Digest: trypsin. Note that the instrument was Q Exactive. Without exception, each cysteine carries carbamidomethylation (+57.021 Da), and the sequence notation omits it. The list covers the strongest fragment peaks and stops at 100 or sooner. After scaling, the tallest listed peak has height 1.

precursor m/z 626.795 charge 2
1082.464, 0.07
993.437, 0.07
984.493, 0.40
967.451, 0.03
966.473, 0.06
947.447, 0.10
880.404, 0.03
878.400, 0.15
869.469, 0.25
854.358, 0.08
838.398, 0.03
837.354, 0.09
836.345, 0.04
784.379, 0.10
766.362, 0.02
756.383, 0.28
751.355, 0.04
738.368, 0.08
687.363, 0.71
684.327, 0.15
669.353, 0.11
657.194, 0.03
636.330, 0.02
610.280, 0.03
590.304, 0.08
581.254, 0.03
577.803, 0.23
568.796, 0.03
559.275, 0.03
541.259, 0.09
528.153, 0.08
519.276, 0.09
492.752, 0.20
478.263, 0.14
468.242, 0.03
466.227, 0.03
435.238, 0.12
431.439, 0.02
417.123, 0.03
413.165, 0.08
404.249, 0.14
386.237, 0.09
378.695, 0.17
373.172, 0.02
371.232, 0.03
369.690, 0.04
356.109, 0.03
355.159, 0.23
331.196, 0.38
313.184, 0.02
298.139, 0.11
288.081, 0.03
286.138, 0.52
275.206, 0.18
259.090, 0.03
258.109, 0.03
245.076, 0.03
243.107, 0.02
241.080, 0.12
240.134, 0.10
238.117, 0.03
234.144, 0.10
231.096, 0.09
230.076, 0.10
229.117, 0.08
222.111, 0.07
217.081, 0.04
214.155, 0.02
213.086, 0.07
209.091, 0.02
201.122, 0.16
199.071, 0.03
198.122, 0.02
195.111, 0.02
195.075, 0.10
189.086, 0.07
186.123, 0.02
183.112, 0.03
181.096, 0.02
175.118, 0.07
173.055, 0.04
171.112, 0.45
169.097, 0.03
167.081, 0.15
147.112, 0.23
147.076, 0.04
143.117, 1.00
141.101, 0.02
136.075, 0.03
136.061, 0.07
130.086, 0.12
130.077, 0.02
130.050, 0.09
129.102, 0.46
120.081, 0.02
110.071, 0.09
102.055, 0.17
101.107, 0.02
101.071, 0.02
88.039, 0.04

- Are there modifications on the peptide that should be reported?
  Yes; phosphorylation on S5.

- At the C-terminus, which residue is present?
  K, lysine.

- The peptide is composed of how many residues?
  11 amino acid residues.

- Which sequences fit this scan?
  GLDLS(+79.97)PADEKK
ID confidence: 99%

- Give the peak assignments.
  88.039 immonium D, 101.107 immonium K, 102.055 immonium E, 129.102 y1-H2O+, 130.086 y1-NH3+, 141.101 int PA-CO, 143.117 a2+, 147.112 y1+, 169.097 int PA, 171.112 b2+, 201.122 int LD-CO, 217.081 int DE-CO, 229.117 int LD, 245.076 int DE, 275.206 y2+, 286.138 b3+, 355.159 int DEK-H2O, 373.172 int DEK, 378.695 y7-H3PO4++, 386.237 y3-H2O+, 404.249 y3+, 413.165 int PADE, 435.238 y8-H3PO4++, 468.242 b5-H3PO4+, 492.752 y9-H3PO4++, 519.276 y4+, 541.259 int PADEK, 577.803 prec-H3PO4++, 590.304 y5+, 636.330 b7-H3PO4+, 669.353 y6-H2O+, 687.363 y6+, 751.355 b8-H3PO4+, 756.383 y7-H3PO4+, 836.345 y7-H2O+, 854.358 y7+, 869.469 y8-H3PO4+, 880.404 b9-H3PO4+, 967.451 y8+, 984.493 y9-H3PO4+, 1082.464 y9+